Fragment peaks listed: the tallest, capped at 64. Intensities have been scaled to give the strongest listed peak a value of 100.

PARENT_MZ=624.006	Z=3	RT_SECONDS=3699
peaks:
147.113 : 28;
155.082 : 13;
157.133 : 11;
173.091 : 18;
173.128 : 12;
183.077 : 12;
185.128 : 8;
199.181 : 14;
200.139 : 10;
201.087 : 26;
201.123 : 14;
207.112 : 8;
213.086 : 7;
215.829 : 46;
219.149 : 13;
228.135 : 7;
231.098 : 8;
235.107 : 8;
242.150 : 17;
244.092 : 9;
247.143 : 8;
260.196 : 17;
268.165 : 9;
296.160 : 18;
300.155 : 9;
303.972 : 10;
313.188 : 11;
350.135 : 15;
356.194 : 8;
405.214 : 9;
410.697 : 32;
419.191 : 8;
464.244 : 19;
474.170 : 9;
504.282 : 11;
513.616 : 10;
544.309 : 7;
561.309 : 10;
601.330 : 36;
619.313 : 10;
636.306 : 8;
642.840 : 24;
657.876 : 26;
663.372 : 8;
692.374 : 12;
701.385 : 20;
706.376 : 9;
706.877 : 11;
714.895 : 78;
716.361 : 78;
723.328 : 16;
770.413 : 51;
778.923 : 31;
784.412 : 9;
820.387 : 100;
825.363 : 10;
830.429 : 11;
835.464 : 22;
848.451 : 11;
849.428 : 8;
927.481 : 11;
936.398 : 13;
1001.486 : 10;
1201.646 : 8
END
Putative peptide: EALQNINDQSDRLLIK (prob. 0.99)
Modifications: none
Elemental formula: C79H136N24O28
Monoisotopic mass: 1868.9956 Da
Bonds covered: 8 of 15
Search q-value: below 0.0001
Protein: Dihydropyrimidinase-related protein 2 (DPYSL2, A0A3Q1MFI5)
Stretches of unproven order: E1-A2, D8-L14
Ions assigned: y1 (147.113), a2 (173.091), b2-H2O (183.077), b2 (201.087), y2 (260.196), b3-H2O (296.160), int(ALQ) (313.188), int(LQN) (356.194), y9++ (544.309), y10++ (601.330), y11++ (657.876), y12-NH3++ (706.376), y12-NH3++ 13C (706.877), y12++ (714.895), y13-NH3++ (770.413), y13++ (778.923), y14++ (835.464), y10 (1201.646)

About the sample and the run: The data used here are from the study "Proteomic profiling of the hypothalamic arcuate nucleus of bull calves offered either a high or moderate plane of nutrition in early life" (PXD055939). Sample from Bos taurus. Experimental condition: material: hypothalamic arcuate nucleus. Proteolysis: trypsin. Spectra were acquired by HCD fragmentation; the instrument was Q Exactive HF.